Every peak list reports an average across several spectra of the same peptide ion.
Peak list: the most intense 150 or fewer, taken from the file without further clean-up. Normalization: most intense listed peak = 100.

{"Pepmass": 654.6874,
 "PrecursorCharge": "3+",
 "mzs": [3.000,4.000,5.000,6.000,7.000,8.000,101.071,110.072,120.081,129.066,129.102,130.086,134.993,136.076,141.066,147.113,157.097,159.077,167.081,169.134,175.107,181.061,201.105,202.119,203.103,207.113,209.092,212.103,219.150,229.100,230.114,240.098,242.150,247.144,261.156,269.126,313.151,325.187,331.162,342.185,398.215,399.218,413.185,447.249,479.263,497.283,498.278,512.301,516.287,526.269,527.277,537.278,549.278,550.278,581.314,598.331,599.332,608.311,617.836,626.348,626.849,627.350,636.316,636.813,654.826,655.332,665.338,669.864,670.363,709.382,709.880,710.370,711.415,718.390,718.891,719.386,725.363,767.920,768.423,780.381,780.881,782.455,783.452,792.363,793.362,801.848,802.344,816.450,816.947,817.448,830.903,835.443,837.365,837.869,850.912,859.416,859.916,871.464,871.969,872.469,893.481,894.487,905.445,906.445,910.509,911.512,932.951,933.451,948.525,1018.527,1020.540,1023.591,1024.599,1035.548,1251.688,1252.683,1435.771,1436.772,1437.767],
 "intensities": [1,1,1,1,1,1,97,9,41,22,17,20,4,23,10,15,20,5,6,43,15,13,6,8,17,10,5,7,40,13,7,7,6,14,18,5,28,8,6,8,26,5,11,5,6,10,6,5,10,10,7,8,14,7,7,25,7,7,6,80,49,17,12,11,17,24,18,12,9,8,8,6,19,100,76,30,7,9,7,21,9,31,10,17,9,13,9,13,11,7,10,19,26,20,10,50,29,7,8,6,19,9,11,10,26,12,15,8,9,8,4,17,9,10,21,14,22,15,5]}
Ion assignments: 147.11 (y1+); 261.16 (y2+); 398.22 (y3+); 497.28 (y4+); 598.33 (y5+); 711.42 (y6+); 782.46 (y7+); 910.51 (y8+); 1023.59 (y9+); 512.30 (y9++); 626.35 (y11++); 669.86 (y12++); 1435.77 (y13+); 718.39 (y13++); 767.92 (y14++); 816.45 (y15++); 203.10 (b2+); 331.16 (b3+); 129.10 (y1-H2O+); 130.09 (y1-NH3+); 893.48 (y8-NH3+); 447.25 (y8-NH3++); 617.84 (y11-NH3++); 709.38 (y13-H2O++); 709.88 (y13-NH3++); 313.15 (b3-H2O+); 175.11 (a2+); 201.11 (internal PM-CO); 202.12 (internal TQ-CO); 212.10 (internal TQ-H2O); 229.10 (internal PM); 230.11 (internal TQ); 242.15 (internal IQ); 325.19 (internal QPV); 342.19 (internal PMI); 413.19 (internal PSPM); 526.27 (internal PSPMI); 101.07 (imm Q); 110.07 (imm H); 399.22 (y3+ isotope); 498.28 (y4+ isotope); 527.28 (internal PSPMI isotope); 599.33 (y5+ isotope); 626.85 (y11++ isotope); 627.35 (y11++ 2nd isotope); 670.36 (y12++ isotope); 710.37 (y13-NH3++ isotope); 718.89 (y13++ isotope); 719.39 (y13++ 2nd isotope); 768.42 (y14++ isotope); 783.45 (y7+ isotope); 816.95 (y15++ isotope); 817.45 (y15++ 2nd isotope); 894.49 (y8-NH3+ isotope); 911.51 (y8+ isotope); 1024.60 (y9+ isotope); 1436.77 (y13+ isotope); 1437.77 (y13+ 2nd isotope)
Peptide matches:
  TTQPVPSPMIQALTVHNK | 99%
Elemental formula: C86H144N24O26S
Calculated monoisotopic mass: 1961.0404 Da
Matched intensity: 57%
Bonds covered: 15 of 17
Residues the ladder does not order: P8-M9

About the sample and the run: Organism(s): Escherichia coli. The method of fragmentation was HCD.